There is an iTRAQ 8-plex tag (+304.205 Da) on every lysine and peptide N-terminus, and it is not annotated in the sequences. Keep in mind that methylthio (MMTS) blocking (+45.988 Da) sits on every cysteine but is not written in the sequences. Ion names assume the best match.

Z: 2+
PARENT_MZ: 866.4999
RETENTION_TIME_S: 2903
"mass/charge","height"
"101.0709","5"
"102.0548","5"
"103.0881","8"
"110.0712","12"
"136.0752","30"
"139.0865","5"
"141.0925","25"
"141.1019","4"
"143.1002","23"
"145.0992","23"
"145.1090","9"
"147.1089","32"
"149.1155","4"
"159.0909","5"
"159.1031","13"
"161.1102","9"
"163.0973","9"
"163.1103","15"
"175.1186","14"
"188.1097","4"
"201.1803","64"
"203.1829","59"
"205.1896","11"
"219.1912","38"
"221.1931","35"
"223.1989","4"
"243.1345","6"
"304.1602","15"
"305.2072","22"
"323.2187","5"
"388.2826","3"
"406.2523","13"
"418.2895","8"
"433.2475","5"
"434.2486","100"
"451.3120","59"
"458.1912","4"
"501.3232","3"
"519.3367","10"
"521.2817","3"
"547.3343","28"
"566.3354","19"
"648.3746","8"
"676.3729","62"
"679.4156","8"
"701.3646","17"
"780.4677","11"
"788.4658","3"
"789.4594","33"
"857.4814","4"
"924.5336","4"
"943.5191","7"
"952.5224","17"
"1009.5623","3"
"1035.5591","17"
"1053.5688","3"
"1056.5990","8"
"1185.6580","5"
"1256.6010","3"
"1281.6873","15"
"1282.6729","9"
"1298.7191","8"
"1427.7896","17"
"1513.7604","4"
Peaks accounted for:
451.3120: y(1)+
566.3354: y(2)+
679.4156: y(3)+
780.4677: y(4)+
943.5191: y(5)+
1056.5990: y(6)+
1185.6580: y(7)+
1298.7191: y(8)+
434.2486: b(1)+
547.3343: b(2)+
676.3729: b(3)+
789.4594: b(4)+
952.5224: b(5)+
1053.5688: b(6)+
1281.6873: b(8)+
1035.5591: b(6)-H2O+
406.2523: a(1)+
519.3367: a(2)+
648.3746: a(3)+
857.4814: precursor-H2O++
102.0548: imm E
136.0752: imm Y
305.2072: intact tag
Sequence: EIELYTIDK (99%)
Modifications: only the fixed ones
Monoisotopic mass: 1730.9916 Da
Mass error: -3.7 ppm
Backbone bonds with an ion: 8 of 8
Measured neutral mass: 1730.985 Da
Cleavage: one end was not made by the enzyme
Order not fixed by the main ion series: none

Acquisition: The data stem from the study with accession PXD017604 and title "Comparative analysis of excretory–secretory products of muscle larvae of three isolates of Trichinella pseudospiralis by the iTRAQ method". The sample analysed here came from Trichinella pseudospiralis. Experimental condition: material: excretory-secretory products of muscle larvae; time: muscle larva stage; isolates mixed: USA, Australia, Russia (2 channels each). The protease used was trypsin. Data were collected on Q Exactive.